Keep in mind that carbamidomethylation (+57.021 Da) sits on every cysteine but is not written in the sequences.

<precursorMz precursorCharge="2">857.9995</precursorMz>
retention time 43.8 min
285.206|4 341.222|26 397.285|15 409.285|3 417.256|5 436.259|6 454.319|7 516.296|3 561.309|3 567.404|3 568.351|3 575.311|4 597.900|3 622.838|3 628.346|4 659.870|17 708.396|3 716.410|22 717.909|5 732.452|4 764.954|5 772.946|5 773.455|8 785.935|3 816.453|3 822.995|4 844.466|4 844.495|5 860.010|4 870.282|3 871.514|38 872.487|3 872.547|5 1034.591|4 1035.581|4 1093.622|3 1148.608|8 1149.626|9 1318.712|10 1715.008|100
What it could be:
1. AVLIGINYPGTKAELR: 0.90
Mods: none; Theoretical neutral mass: 1713.9778 Da; Share of listed intensity explained: 65%; Bond coverage: 7 of 15; Observed mass: 1713.984 Da; Order taken from the database: A1-V2, G5-I6, P9-A13, E14-R16
Fragment ions:
397.285: b4
417.256: y3
436.259: y8^2
622.838: y11-17^2
659.870: y12^2
716.410: y13^2
772.946: y14^2
844.495: b8
871.514: y8
1034.591: y9
1148.608: y10
1318.712: y12
1715.008: precursor

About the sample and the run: The sample originates from Arabidopsis thaliana. Recorded for this sample: material: seedlings; time: 10 days; extract: anti-GFP immunoprecipitation. The digest was prepared with trypsin. Instrument: timsTOF Pro; fragmentation: CID.